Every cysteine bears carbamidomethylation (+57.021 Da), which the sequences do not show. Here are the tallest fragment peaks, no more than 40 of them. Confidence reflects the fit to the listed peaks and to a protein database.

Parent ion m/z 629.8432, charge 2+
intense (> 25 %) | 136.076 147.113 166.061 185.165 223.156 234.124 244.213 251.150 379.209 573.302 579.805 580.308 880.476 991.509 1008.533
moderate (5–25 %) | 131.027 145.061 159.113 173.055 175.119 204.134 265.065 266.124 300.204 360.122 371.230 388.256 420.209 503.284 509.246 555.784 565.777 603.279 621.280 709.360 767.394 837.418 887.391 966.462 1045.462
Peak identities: 147.113 (y1 +K), 388.256 (y3 +QI), 503.284 (y4 +D), 767.394 (y6 +TY), 880.476 (y7 +L), 1008.533 (y8 +Q), 573.302 (y9++ +H), 251.150 (b2 +IH), 379.209 (b3 +Q), 371.230 (y3-NH3), 991.509 (y8-NH3), 223.156 (a2), 266.124 (int HQ), 136.076 (immonium Y)
Sequences that fit:
  IHQLTYDQIK | 99%
Mods: none
Formula: C57H91N15O17
Calculated monoisotopic mass: 1257.6717 Da
Matched intensity: 50%
Bond coverage: 7 of 9
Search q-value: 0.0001
From protein: pyruvate dehydrogenase (NADP(+)) (EHI_051060, C4LTX6)
Residues: 179-188
Neutral mass: 1257.672 Da
Order not fixed by the main ion series: T5-Y6, Q8-I9

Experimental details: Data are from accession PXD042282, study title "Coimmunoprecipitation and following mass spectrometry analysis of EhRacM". Species sampled: Entamoeba histolytica HM-1:IMSS. Sample details: strain: HM-1:IMSS; material: trophozoites; genotype: HA-EhRacM overexpression; treatment: DSP crosslinking; medium: BIS medium; extract: anti-HA co-immunoprecipitation eluate. The proteins had been digested by trypsin. Measurements were performed with Orbitrap Fusion Lumos as the instrument.